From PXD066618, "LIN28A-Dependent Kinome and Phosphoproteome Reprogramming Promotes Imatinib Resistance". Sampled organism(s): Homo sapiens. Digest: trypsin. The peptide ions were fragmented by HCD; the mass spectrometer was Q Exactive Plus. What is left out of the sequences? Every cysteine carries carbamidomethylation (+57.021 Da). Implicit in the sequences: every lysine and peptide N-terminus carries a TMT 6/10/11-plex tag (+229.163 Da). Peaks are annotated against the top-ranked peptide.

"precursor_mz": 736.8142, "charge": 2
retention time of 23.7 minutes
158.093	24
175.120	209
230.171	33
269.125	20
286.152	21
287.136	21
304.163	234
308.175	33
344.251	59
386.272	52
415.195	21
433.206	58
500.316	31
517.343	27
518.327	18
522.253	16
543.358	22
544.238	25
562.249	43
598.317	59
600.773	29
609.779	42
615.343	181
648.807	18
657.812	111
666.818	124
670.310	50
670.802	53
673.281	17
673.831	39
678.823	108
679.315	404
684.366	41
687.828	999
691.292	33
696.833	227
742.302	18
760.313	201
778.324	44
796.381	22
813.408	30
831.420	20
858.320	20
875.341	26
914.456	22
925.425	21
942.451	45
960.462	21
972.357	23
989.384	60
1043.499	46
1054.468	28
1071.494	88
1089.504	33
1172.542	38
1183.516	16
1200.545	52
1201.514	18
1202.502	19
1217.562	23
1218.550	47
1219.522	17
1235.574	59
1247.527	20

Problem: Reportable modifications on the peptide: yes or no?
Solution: Yes, the peptide carries phosphorylation on S4.

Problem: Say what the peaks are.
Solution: 687.828 -> precursor-H3PO4^2 | 304.163 -> y2 | 175.120 -> y1 | 760.313 -> y6-H3PO4 | 615.343 -> b3 | 1071.494 -> b7-H3PO4 | 989.384 -> y8-H3PO4 | 598.317 -> b3-NH3 | 433.206 -> y3 | 386.272 -> b1 | 1200.545 -> b8-H3PO4 | 942.451 -> b6-H3PO4 | 562.249 -> y4 | 684.366 -> b4-H3PO4 | 230.171 -> cleaved tag | 691.292 -> y5 | 500.316 -> b2 | 813.408 -> b5-H3PO4 | 600.773 -> b8-H3PO4^2 | 875.341 -> y7-H3PO4 | 544.238 -> y4-H2O | 158.093 -> y1-NH3 | 286.152 -> y2-H2O | 287.136 -> y2-NH3 | 415.195 -> y3-H2O | 673.281 -> y5-H2O

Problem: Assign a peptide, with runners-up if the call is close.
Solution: RNDS[+79.9663]EEEER 0.99

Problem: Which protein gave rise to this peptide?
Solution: PAX3- and PAX7-binding protein 1 (PAXBP1, Q9Y5B6), residues 13 to 21.